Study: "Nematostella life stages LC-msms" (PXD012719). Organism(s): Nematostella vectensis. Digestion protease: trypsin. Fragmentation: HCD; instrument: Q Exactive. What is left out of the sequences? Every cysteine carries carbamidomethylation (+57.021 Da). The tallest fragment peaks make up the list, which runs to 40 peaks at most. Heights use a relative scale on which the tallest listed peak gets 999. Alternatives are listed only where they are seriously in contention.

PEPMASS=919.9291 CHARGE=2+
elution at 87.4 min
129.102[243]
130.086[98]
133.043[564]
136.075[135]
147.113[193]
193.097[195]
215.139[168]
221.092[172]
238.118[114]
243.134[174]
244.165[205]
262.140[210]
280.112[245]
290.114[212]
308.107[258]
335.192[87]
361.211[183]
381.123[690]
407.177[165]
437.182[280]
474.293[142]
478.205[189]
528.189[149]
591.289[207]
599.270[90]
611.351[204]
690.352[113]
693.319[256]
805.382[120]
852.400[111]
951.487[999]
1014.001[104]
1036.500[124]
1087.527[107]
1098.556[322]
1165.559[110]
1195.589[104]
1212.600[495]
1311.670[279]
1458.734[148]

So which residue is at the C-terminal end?
Lysine [K].

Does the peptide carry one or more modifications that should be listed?
No reportable modification.

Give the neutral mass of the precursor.
Mass (neutral) 1837.844 Da, computed as (m/z − 1.00728) × 2.

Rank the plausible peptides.
GYCFVNFPNEHIVDK (0.99)

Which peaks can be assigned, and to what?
{"y8": 951.487, "b3": 381.123, "imm(C(cam))": 133.043, "y10": 1212.600, "y9": 1098.556, "y11": 1311.670, "internal-CF": 308.107, "internal-CF-CO": 280.112, "y1-H2O": 129.102, "y2": 262.140, "internal-PNEHI": 591.289, "y5": 611.351, "a2": 193.097, "y1": 147.113, "internal-PNEH": 478.205, "y3": 361.211, "b2": 221.092, "internal-CFV": 407.177, "b4": 528.189, "y12": 1458.734, "y4": 474.293, "imm(Y)": 136.075, "internal-PNEHIV": 690.352, "y1-NH3": 130.086}

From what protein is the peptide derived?
RRM domain-containing protein (NEMVEDRAFT_v1g54798, A7SIE8), residues 151 to 165.

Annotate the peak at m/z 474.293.
m/z 474.293 is y4: the last 4 residues (IVDK), charge 1+.